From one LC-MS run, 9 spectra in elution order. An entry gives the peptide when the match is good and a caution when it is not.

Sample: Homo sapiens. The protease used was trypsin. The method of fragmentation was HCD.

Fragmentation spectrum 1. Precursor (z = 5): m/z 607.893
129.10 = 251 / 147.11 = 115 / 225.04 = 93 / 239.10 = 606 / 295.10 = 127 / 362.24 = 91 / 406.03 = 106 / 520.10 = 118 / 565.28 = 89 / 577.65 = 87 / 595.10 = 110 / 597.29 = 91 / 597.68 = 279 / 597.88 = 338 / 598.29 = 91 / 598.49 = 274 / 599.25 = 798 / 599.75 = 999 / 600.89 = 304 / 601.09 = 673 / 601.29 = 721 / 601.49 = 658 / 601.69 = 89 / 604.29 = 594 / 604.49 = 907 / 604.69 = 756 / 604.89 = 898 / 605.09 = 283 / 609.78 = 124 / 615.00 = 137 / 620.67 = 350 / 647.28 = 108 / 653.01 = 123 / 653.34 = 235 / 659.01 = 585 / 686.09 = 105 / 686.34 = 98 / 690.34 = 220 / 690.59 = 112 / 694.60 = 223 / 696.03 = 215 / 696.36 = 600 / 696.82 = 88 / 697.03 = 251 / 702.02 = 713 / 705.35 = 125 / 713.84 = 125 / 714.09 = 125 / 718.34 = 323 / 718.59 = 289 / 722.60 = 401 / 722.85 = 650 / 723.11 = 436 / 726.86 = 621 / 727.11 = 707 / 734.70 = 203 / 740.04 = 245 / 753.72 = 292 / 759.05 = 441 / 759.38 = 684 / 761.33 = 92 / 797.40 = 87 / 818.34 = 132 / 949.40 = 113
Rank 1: MERETNGNEDEEGRQKIREEKDKSK
Estimated probability: 0.90
Theoretical neutral mass: 3034.4374 Da | Taxon: Homo sapiens | Residues whose order the peaks leave open: M1-T5, E12-D22, K23-S24
Peak assignments: 604.49 [prec-NH3^5+], 604.89 [prec-NH3^5+ 13C2], 604.69 [prec-NH3^5+ 13C], 702.02 [y17^3+], 759.38 [y19^3+ 13C], 604.29 [prec-H2O^5+], 659.01 [y16^3+], 759.05 [y19^3+], 620.67 [y15^3+], 605.09 [prec-NH3^5+ 13C3], 129.10 [y1-H2O], 740.04 [y18^3+], 818.34 [b7], 147.11 [y1], 647.28 [b5], 761.33 [b6], 362.24 [y3], 577.65 [y14^3+]

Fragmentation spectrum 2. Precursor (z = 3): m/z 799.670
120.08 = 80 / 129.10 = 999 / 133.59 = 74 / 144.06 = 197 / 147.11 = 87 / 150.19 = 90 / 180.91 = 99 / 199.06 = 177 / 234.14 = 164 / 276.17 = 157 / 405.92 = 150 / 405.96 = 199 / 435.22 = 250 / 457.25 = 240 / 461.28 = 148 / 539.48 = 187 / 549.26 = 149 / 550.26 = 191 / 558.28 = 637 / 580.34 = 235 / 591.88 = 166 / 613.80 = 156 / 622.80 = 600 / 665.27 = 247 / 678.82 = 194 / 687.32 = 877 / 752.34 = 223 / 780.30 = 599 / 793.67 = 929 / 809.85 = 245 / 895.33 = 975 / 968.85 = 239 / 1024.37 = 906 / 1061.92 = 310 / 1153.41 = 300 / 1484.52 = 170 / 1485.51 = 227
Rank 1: FKGKHSLDSDEEEDDDDGGSSK
Estimated probability: 0.99
Theoretical neutral mass: 2395.9888 Da | Taxon: Homo sapiens | Residues whose order the peaks leave open: F1-K2, G3-K4, H5-D8, S9-D10, G18-S20
Peak assignments: 129.10 [y1-H2O], 895.33 [y9], 793.67 [prec-H2O^3+], 1024.37 [y10], 687.32 [b12^2+], 558.28 [b10^2+], 622.80 [b11^2+], 780.30 [y8], 1153.41 [y11], 435.22 [y5], 665.27 [y7], 457.25 [b8^2+], 968.85 [y18^2+], 580.34 [b5-H2O], 1485.51 [y14 13C], 1484.52 [y14], 234.14 [y2], 276.17 [b2], 613.80 [b11-H2O^2+], 549.26 [b10-H2O^2+], 461.28 [b4], 147.11 [y1], 120.08 [imm. F]

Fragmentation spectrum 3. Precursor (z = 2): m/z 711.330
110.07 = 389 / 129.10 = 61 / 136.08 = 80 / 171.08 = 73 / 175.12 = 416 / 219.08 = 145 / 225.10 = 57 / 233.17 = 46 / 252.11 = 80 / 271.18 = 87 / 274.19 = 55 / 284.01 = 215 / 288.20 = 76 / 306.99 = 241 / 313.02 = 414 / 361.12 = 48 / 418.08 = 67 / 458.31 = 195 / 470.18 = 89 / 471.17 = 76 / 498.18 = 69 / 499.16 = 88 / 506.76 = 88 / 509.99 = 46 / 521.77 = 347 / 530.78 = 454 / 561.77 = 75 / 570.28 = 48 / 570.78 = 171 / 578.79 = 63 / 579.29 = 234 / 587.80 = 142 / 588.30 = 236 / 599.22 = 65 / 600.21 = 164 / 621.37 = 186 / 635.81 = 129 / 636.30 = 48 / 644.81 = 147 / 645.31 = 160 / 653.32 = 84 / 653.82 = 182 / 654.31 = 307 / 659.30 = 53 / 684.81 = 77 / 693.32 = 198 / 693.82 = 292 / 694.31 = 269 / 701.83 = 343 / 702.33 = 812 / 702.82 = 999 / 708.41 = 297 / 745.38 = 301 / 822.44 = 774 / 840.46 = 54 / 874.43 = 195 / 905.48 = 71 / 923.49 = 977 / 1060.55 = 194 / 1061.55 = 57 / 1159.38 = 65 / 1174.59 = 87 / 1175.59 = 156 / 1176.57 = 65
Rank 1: DMN(+0.98)HTNSYGIIR
Estimated probability: 0.70
Could also be: DMNHTNSYGIIR with an M+1 precursor (prob. 0.25)
Either deamidation, or the instrument picked a heavier isotope.
Taxon: Homo sapiens
Peak assignments under the best match: 702.82 [prec-NH3^2+], 923.49 [y8], 702.33 [prec-H2O^2+], 822.44 [y7], 530.78 [y9^2+], 175.12 [y1], 110.07 [imm. H], 521.77 [y9-H2O^2+], 708.41 [y6], 588.30 [y10^2+], 579.29 [y10-H2O^2+], 458.31 [y4], 1060.55 [y9], 621.37 [y5], 653.82 [y11^2+], 600.21 [b5], 645.31 [y11-NH3^2+], 1175.59 [y10], 644.81 [y11-H2O^2+], 219.08 [a2], 499.16 [b4], 271.18 [y2-NH3], 136.08 [imm. Y], 471.17 [a4], 288.20 [y2], 905.48 [y8-H2O]

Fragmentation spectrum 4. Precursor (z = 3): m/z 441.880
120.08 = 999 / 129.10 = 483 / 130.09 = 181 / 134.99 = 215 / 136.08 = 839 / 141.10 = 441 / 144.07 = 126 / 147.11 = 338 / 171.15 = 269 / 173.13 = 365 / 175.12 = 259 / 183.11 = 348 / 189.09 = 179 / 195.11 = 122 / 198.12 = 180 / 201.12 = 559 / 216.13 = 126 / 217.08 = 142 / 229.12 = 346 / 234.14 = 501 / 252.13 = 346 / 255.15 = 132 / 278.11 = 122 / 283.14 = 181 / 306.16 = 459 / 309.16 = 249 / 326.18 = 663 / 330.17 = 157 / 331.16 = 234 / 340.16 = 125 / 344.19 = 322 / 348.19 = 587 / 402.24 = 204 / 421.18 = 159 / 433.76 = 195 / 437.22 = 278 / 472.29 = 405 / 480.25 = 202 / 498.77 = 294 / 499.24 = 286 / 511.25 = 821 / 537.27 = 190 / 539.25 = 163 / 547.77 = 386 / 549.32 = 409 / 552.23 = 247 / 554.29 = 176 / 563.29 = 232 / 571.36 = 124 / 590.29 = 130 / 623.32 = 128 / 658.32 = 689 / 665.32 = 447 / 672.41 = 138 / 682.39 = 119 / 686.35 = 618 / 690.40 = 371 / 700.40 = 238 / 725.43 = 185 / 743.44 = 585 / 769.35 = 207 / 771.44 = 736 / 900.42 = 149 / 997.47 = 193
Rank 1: LDPPGGQFYNSK with an M+1 precursor
Estimated probability: 0.90
Theoretical neutral mass: 1321.6303 Da | Taxon: Homo sapiens | Residues whose order the peaks leave open: L1-D2
Peak assignments: 120.08 [imm. F], 136.08 [imm. Y], 511.25 [y4], 658.32 [y5], 348.19 [y3], 201.12 [a2], 234.14 [y2], 129.10 [y1-H2O], 547.77 [y10^2+], 229.12 [b2], 252.13 [internal PPG], 147.11 [y1], 499.24 [y9^2+], 437.22 [internal PPGGQ], 309.16 [internal PPGG], 331.16 [y3-NH3], 769.35 [y6-NH3], 480.25 [b5], 997.47 [y9], 537.27 [b6], 130.09 [y1-NH3], 539.25 [y10-NH3^2+], 900.42 [y8], 216.13 [y2-H2O], 340.16 [internal PGGQ], 278.11 [internal YN], 195.11 [internal PP]

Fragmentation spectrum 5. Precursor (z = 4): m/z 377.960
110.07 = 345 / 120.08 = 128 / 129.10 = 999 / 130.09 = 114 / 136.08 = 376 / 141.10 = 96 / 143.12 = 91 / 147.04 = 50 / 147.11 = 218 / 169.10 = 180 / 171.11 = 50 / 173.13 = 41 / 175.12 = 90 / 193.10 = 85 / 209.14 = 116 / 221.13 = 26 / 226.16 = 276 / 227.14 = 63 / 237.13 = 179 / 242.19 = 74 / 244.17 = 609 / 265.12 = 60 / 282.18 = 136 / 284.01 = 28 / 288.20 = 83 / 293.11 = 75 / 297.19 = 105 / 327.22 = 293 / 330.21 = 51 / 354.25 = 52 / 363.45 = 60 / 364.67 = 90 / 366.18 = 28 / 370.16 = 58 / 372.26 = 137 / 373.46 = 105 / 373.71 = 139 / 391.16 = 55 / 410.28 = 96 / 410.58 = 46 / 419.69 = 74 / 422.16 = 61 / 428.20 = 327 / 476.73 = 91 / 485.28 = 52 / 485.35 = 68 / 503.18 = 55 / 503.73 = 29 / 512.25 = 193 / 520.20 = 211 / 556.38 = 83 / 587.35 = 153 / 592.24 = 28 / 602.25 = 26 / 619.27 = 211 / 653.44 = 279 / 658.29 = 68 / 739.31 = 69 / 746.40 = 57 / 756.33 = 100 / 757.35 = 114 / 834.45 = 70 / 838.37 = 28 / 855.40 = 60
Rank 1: (+42.01)-GYEEVHVPALKPK
Estimated probability: 0.90
Theoretical neutral mass: 1507.8035 Da | Taxon: Homo sapiens | Residues whose order the peaks leave open: G1-E4, H6-V7
Peak assignments: 129.10 [y1-H2O], 244.17 [y2], 136.08 [imm. Y], 110.07 [imm. H], 327.22 [y6^2+], 653.44 [y6], 226.16 [y2-H2O], 147.11 [y1], 373.71 [prec-H2O^4+ 13C], 372.26 [y3], 282.18 [internal PAL], 130.09 [y1-NH3], 373.46 [prec-H2O^4+], 297.19 [y8^3+], 556.38 [y5], 419.69 [b7-H2O^2+], 739.31 [b6-H2O], 485.35 [y4], 227.14 [y2-NH3], 422.16 [internal YEE], 370.16 [b6-H2O^2+], 503.18 [b4-H2O], 354.25 [y3-H2O], 330.21 [y9^3+], 503.73 [b9-H2O^2+], 366.18 [internal EVH], 838.37 [b7-H2O], 602.25 [b5-H2O]

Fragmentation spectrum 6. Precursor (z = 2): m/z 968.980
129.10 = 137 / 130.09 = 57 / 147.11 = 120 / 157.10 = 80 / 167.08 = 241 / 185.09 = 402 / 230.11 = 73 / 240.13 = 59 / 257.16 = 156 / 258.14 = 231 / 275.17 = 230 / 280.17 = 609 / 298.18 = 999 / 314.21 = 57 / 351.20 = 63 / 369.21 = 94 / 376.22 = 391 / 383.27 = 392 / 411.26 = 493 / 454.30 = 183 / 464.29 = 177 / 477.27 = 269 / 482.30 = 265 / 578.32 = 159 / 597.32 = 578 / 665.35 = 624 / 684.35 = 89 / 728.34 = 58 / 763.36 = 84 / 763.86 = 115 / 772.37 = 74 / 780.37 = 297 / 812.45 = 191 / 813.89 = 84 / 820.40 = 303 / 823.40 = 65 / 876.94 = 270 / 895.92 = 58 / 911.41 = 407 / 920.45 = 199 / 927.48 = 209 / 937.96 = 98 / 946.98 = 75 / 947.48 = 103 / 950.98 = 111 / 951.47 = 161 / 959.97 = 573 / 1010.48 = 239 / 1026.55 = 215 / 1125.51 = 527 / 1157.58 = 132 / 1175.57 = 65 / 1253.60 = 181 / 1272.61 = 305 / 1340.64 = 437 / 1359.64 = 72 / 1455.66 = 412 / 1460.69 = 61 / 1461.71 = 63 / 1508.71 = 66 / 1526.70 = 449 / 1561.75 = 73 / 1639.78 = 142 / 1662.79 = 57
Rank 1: PSLLADSKDVMDSTTTQK
Estimated probability: 0.99
Theoretical neutral mass: 1935.9459 Da | Taxon: Homo sapiens | Residues whose order the peaks leave open: none
Peak assignments: 298.18 [b3], 665.35 [y6], 280.17 [b3-H2O], 597.32 [b6], 959.97 [prec-H2O^2+], 1125.51 [y10], 411.26 [b4], 1526.70 [y14], 1340.64 [y12], 1455.66 [y13], 911.41 [y8], 185.09 [b2], 383.27 [a4], 376.22 [y3], 1272.61 [b12], 820.40 [y15^2+], 780.37 [y7], 876.94 [y16^2+], 477.27 [y4], 482.30 [b5], 167.08 [b2-H2O], 1010.48 [y9], 258.14 [y2-NH3], 275.17 [y2], 1026.55 [b10], 927.48 [b9], 920.45 [y17^2+], 812.45 [b8], 454.30 [a5], 1253.60 [y11], 464.29 [b5-H2O], 578.32 [y5], 257.16 [y2-H2O], 1639.78 [y15], 129.10 [y1-H2O], 1157.58 [b11], 147.11 [y1], 763.86 [y14^2+], 684.35 [b7], 157.10 [a2], 772.37 [b15-H2O^2+], 230.11 [internal TQ], 1561.75 [b15], 1359.64 [b13], 1460.69 [b14], 728.34 [y13^2+], 895.92 [b17^2+], 314.21 [internal SLL], 1662.79 [b16], 130.09 [y1-NH3]

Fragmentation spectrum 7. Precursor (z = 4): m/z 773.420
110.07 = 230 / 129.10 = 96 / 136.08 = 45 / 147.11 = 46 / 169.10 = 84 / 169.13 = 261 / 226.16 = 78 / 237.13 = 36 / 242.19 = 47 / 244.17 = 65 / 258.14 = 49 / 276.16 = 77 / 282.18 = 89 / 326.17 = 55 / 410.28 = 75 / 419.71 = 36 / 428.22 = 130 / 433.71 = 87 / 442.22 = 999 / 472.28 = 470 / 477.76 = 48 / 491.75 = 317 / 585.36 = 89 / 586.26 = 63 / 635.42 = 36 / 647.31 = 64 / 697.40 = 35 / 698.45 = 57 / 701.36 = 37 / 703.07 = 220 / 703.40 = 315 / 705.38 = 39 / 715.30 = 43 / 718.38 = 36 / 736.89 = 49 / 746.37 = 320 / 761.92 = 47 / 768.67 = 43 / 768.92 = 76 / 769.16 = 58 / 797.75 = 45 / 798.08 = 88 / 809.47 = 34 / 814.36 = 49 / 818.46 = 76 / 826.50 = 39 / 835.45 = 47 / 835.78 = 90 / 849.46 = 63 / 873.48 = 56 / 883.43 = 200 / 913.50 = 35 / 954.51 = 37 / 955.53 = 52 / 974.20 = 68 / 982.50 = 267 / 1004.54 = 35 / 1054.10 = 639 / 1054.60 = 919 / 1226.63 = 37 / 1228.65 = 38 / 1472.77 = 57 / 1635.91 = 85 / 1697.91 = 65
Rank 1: (+42.01)-KGYEEVHVPALKPKPFGSEEQLLPVEK
Estimated probability: 0.95
Theoretical neutral mass: 3089.6437 Da | Taxon: Homo sapiens | Residues whose order the peaks leave open: K1-V8, P9-L11, P13-K14, P15-F16, G17-E20, P24-V25
Peak assignments: 1054.60 [y19^2+ 13C], 1054.10 [y19^2+], 472.28 [y4], 703.40 [y19^3+ 13C], 110.07 [imm. H], 703.07 [y19^3+], 129.10 [y1-H2O], 282.18 [internal PAL], 585.36 [y5], 276.16 [y2], 768.92 [prec-H2O^4+], 410.28 [internal PALK], 1697.91 [y15], 849.46 [y15^2+], 769.16 [prec-NH3^4+], 1472.77 [y13], 698.45 [y6], 326.17 [internal PVE], 736.89 [y13^2+], 258.14 [y2-H2O], 147.11 [y1], 136.08 [imm. Y], 826.50 [y7], 1228.65 [y11], 635.42 [internal PALKPK], 913.50 [y16^2+], 809.47 [y7-NH3]

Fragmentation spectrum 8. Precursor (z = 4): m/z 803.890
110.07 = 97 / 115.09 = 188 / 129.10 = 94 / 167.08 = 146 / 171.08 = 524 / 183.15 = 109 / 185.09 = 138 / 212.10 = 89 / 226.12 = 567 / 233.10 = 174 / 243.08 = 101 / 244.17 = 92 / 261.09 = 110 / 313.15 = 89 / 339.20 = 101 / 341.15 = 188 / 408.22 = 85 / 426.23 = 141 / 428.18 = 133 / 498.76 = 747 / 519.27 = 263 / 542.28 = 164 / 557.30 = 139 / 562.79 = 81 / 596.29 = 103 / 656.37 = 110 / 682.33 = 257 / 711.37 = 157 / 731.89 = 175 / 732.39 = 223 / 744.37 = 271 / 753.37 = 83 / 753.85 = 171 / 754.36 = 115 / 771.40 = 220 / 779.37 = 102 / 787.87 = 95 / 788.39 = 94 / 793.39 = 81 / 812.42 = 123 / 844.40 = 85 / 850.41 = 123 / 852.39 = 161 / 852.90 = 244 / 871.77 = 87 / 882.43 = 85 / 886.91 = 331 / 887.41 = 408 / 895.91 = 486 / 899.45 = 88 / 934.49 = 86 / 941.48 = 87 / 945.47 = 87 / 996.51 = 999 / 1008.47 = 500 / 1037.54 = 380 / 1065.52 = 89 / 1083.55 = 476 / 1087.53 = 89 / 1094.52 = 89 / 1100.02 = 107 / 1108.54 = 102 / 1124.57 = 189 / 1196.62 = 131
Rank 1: (+42.01)-EMEPLGWIHTQPNESPQLSPQDVTTHAK
Estimated probability: 0.90
Theoretical neutral mass: 3211.5244 Da | Taxon: Homo sapiens | Residues whose order the peaks leave open: E1-E14, P16-Q17, T24-K28
Peak assignments: 996.51 [y9], 498.76 [y9^2+], 1083.55 [y10], 887.41 [b15-H2O^2+], 852.90 [b14^2+], 771.40 [y7], 341.15 [internal PNE], 542.28 [y10^2+], 711.37 [y13^2+], 426.23 [internal SPQL], 557.30 [y5], 428.18 [internal PNES], 1196.62 [y11], 754.36 [y7-NH3], 656.37 [y6], 1100.02 [b19-H2O^2+], 779.37 [b13-H2O^2+], 339.20 [internal PQL], 110.07 [imm. H], 129.10 [y1-H2O], 313.15 [internal SPQ], 1065.52 [b18^2+], 899.45 [y8], 882.43 [y8-NH3]

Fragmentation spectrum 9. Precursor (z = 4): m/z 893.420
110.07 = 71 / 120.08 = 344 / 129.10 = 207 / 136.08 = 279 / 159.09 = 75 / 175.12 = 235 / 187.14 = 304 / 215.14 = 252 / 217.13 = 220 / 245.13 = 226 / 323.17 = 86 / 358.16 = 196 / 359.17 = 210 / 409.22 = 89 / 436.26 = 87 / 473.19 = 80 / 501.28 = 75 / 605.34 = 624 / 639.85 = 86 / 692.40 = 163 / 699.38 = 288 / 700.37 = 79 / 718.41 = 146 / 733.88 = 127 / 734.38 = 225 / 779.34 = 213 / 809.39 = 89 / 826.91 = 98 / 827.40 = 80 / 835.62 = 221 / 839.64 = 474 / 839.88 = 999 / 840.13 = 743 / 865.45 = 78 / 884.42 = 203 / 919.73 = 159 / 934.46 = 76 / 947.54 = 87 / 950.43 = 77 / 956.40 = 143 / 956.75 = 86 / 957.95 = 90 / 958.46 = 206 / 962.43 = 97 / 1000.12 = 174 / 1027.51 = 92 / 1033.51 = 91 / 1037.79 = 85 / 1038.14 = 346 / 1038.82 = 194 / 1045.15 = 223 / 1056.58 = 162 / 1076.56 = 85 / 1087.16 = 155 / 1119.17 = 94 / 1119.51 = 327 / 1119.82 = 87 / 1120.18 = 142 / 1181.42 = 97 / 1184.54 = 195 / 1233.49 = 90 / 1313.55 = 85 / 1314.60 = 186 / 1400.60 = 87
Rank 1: ITPFNLQEEMEEGHFDADGNYFLNRDAQIR with an M+1 precursor
Estimated probability: 0.85
Theoretical neutral mass: 3568.6317 Da | Taxon: Homo sapiens | Residues whose order the peaks leave open: I1-T2, P3-F4, N5-E11, E12-H14, A17-D18, G19-I29
Peak assignments: 1038.14 [y26^3+ 13C], 120.08 [imm. F], 1119.51 [y19^2+], 187.14 [a2], 136.08 [imm. Y], 215.14 [b2], 175.12 [y1], 359.17 [internal PFN], 958.46 [y16^2+ 13C], 884.42 [y15^2+], 1314.60 [b11-H2O], 733.88 [y12^2+], 826.91 [y14^2+], 1119.17 [y28^3+], 957.95 [y16^2+], 1037.79 [y26^3+], 950.43 [b16-H2O^2+], 110.07 [imm. H]